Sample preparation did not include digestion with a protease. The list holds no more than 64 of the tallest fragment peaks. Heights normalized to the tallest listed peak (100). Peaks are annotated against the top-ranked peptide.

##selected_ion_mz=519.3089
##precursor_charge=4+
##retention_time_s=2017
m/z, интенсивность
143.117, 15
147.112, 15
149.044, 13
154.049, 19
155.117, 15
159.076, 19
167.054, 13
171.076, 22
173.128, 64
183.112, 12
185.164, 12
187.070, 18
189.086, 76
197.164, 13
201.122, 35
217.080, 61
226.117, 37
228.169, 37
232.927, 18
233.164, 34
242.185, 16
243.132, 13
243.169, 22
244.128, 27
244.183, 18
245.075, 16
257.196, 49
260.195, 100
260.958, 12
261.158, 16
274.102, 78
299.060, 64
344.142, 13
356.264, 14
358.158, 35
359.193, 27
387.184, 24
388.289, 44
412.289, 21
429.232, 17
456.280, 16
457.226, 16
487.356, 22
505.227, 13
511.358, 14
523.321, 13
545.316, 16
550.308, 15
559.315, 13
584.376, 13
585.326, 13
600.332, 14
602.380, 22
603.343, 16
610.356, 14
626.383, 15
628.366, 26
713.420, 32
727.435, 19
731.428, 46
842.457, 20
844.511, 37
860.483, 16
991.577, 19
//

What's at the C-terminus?
Leucine or isoleucine, L/I.

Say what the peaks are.
173.128 (a(2)), 183.112 (b(2)-H2O), 201.122 (b(2)), 242.185 (y(2)-H2O), 243.169 (y(2)-NH3), 244.183 (y(4)++), 260.195 (y(2)), 274.102 (int(SEG)), 344.142 (int(EDV)), 356.264 (int(VKK)), 358.158 (int(LED)), 359.193 (a(4)), 387.184 (b(4)), 388.289 (y(3)), 412.289 (int(GLKL)), 456.280 (int(KLVD)), 457.226 (int(LEDV)), 487.356 (y(4)), 505.227 (int(FLED)), 584.376 (y(5)-H2O), 602.380 (y(5)), 610.356 (b(6)-H2O), 628.366 (b(6)), 713.420 (y(6)-H2O), 731.428 (y(6)), 844.511 (y(7)), 991.577 (y(8))

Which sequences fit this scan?
1) LSEGLKLVDKFLEDVKKL, 99%

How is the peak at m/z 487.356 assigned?
At m/z 487.356 the ion is y(4), which denotes the last 4 residues (VKKL), charge 1+.

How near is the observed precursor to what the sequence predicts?
Calc. m/z 519.3094, error -1.0 ppm.

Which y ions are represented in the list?
y2, y3, y4, y5, y6, y7 and y8.

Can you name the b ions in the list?
b2, b4 and b6.